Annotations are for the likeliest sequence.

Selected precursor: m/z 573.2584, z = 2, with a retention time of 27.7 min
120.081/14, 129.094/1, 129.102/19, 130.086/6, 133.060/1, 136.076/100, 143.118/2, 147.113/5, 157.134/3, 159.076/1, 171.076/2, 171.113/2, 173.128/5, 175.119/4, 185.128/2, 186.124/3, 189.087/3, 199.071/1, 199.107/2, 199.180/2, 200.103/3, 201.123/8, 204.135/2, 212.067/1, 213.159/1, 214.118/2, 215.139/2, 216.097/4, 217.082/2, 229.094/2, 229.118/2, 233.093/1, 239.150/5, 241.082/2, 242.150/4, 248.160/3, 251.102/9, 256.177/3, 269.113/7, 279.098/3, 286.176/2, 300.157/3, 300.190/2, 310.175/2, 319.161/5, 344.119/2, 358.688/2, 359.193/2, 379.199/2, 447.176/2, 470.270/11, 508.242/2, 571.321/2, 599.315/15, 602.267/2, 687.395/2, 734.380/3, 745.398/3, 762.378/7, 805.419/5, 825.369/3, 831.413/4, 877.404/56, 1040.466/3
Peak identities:
269.113  y2
256.177  b2
470.270  b4
599.315  b5
300.157  b5^2+
762.378  b6
877.404  b7
1040.466  b8
251.102  y2-H2O
239.150  b2-NH3
571.321  a5
734.380  a6
279.098  internal YD
136.076  immonium Y
Leading candidate: VRVDEYDYS (prob. 99%)
Modified residues: none; Elemental formula: C50H72N12O19; Calculated monoisotopic mass: 1144.5037 Da; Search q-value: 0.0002; Source protein: Succinate dehydrogenase [ubiquinone] flavoprotein subunit, mitochondrial (Sdha, Q8K2B3); Residues: 599-607; Neutral mass: 1144.502 Da; Specificity: one end was not made by the enzyme

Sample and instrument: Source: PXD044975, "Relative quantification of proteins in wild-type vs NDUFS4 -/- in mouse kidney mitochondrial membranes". The material is from Mus musculus. Conditions of this sample: material: kidney mitochondrial membranes; genotype: wild type; health: healthy; time: age 4-5 weeks. Proteolysis: trypsin. Run on Q Exactive HF, fragmented with HCD.